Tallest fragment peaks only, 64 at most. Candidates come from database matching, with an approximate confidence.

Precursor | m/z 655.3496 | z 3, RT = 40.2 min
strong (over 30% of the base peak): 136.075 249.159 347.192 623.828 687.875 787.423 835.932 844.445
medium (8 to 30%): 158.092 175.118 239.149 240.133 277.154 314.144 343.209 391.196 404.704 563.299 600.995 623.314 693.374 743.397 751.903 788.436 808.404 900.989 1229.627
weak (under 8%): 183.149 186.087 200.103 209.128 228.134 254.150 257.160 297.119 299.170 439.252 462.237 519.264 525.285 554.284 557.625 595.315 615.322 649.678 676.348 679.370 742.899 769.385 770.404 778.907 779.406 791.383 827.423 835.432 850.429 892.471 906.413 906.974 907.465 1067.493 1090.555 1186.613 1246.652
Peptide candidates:
- YLNAQKPLLDDSQFRR	0.99
Chemical formula: C87H138N26O26 | Theoretical neutral mass: 1963.0276 Da | Bond coverage: 9 of 15 | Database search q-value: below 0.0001 | From protein: Carnitine O-palmitoyltransferase 2, mitochondrial (Cpt2, P18886) | Protein positions: 64-79 | Protein's organism: Rattus norvegicus | Precursor neutral mass: 1963.027 Da
Ion assignments: y1 = 175.118; y5 = 693.374; y5^2+ = 347.192; y6 = 808.404; y6^2+ = 404.704; y10 = 1246.652; y10^2+ = 623.828; y11^2+ = 687.875; y12^2+ = 751.903; y13^2+ = 787.423; y13^3+ = 525.285; y14^2+ = 844.445; y14^3+ = 563.299; y15^2+ = 900.989; y15^3+ = 600.995; b2 = 277.154; b3 = 391.196; b4 = 462.237; y1-NH3 = 158.092; y5-NH3 = 676.348; y6-NH3 = 791.383; y10-NH3 = 1229.627; y12-H2O^2+ = 742.899; y12-NH3^2+ = 743.397; y13-NH3^2+ = 778.907; y14-H2O^2+ = 835.432; y14-NH3^2+ = 835.932; y15-NH3^2+ = 892.471; a2 = 249.159; precursor-NH3^3+ = 649.678; internal NA = 186.087; internal AQ = 200.103; internal LN = 228.134; internal QK = 257.160; internal LNA = 299.170; internal NAQ = 314.144; internal PLLD = 439.252; internal SQFR = 519.264; internal PLLDD = 554.284; imm Y = 136.075; y13-NH3^2+ 13C = 779.406

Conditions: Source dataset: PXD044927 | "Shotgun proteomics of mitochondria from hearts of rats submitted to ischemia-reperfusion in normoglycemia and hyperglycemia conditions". Taxonomy: Rattus norvegicus. The sample: material: cardiac mitochondria; treatment: ex vivo ischemia-reperfusion; medium: hyperglycemic Krebs-Henseleit buffer. Proteins were proteolysed with trypsin. Note that the instrument was Q Exactive HF.